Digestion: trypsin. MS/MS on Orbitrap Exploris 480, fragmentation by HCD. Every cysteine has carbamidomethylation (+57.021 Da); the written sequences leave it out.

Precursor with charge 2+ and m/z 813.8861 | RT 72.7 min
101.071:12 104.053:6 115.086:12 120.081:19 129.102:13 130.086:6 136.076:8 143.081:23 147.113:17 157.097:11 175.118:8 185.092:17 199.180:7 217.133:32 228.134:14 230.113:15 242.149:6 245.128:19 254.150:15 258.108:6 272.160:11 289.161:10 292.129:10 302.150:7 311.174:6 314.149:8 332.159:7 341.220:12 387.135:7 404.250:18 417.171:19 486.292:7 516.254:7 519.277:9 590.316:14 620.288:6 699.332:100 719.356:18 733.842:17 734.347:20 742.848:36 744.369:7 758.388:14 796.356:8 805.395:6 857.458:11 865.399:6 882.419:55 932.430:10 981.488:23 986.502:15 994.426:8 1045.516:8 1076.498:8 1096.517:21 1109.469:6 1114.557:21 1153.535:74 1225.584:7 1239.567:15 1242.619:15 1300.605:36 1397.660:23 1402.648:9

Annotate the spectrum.
115.086 → a2
120.081 → F immonium
129.102 → y1-H2O
130.086 → y1-NH3
136.076 → Y immonium
143.081 → b2
147.113 → y1
157.097 → internal SP-CO
185.092 → internal SP
217.133 → internal PF-CO
230.113 → b3
245.128 → internal PF
302.150 → internal PFG
314.149 → internal SPF-H2O
332.159 → internal SPF
404.250 → y4
519.277 → y5
590.316 → y6
699.332 → y13^2+
719.356 → y7
733.842 → y14-H2O^2+
734.347 → y14-H2O^2+ isotope
742.848 → y14^2+
865.399 → y8-NH3
882.419 → y8
981.488 → y9
1096.517 → y10
1153.535 → y11
1300.605 → y12
1397.660 → y13

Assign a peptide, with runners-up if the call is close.
AASPFGDVYEADGSIK
Match probability: 99%

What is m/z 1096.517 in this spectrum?
Ion: y10. m/z: 1096.517. Corresponds to the last 10 residues (DVYEADGSIK), charge 1+.

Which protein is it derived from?
TonB dependent receptor (BILFYP9_03938, A0A6N2WXY9, Bacteroides intestinalis), residues 435 to 450; the same sequence is also encoded elsewhere (other genes: 5).

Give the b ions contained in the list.
b2 and b3.